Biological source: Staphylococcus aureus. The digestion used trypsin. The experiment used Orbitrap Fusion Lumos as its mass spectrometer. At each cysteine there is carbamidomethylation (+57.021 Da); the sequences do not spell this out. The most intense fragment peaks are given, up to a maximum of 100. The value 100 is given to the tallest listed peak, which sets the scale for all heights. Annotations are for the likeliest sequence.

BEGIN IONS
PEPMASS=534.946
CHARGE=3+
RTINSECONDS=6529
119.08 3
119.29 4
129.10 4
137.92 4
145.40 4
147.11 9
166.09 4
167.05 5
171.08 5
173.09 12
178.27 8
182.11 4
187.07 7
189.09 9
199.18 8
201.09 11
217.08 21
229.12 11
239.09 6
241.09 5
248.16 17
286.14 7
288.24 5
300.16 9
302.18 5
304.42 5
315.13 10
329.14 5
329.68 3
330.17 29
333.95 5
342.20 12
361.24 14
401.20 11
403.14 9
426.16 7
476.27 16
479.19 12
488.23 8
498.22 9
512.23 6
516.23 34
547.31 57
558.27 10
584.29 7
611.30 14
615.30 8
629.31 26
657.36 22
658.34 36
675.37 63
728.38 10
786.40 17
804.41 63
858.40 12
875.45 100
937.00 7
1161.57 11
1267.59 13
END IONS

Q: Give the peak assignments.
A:
y1 147.11
y2 248.16
y3 361.24
y4 476.27
y5 547.31
y6 675.37
y7 804.41
y8 875.45
b2 217.08
b3 330.17
b5 558.27
b6 629.31
b7 728.38
y1-H2O 129.10
y6-H2O 657.36
y6-NH3 658.34
y6-NH3++ 329.68
y7-H2O 786.40
b6-H2O 611.30
a2 189.09
a3 302.18
internal AE-CO 173.09
internal N(+0.98)A 187.07
internal AE 201.09
internal DL 229.12
internal N(+0.98)AV 286.14
internal IN(+0.98)A 300.16
internal QAD 315.13
internal AEQ 329.14
internal DLI 342.20
internal ADLT 401.20

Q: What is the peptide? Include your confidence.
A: TDLIN(+0.98)AVAEQADLTK - confident

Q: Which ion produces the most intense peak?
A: m/z 875.45 is labelled y8, which refers to the last 8 residues (AEQADLTK), charge 1+.

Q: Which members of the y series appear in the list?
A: y1, y2, y3, y4, y5, y6, y7 and y8.

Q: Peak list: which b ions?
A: b2, b3, b5, b6 and b7.

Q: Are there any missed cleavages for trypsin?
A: No missed sites.